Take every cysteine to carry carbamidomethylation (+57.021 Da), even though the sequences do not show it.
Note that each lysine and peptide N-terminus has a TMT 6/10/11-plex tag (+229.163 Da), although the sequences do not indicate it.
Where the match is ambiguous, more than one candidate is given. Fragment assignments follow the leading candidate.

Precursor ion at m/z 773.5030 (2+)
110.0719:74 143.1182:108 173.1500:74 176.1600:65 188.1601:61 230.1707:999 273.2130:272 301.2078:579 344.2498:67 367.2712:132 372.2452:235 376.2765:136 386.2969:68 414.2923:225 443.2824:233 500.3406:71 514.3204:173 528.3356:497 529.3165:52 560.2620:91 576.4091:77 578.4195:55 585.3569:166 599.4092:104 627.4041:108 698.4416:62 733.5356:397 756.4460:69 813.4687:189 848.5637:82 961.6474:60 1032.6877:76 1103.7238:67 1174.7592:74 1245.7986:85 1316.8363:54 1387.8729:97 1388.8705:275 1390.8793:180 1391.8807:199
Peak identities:
376.28: y1 +K
733.54: y2 +K
848.56: y3 +D
961.65: y4 +L
1032.69: y5 +A
1103.72: y6 +A
1174.76: y7 +A
1245.80: y8 +A
301.21: b1 +A
372.25: b2 +A
443.28: b3 +A
514.32: b4 +A
585.36: b5 +A
698.44: b6 +L
813.47: b7 +D
273.21: a1
344.25: a2
230.17: cleaved tag
First choice: AAAAALDKK
Confidence: high
Modified residues: only the fixed ones
Formula: C61[13C]12H127N14[15N]3O18
Calculated mass: 1544.9859 Da
Precursor error: +3.6 ppm
Share of listed intensity explained: 59%
Bonds covered: 8 of 8
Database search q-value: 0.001
Cleavage: one end was not made by the enzyme
Stretches of unproven order: none

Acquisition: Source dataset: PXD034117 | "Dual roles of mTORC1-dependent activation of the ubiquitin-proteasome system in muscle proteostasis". The sample was sourced from Mus musculus. The sample: material: skeletal muscle. Digestion: trypsin. MS instrument: Q Exactive HF.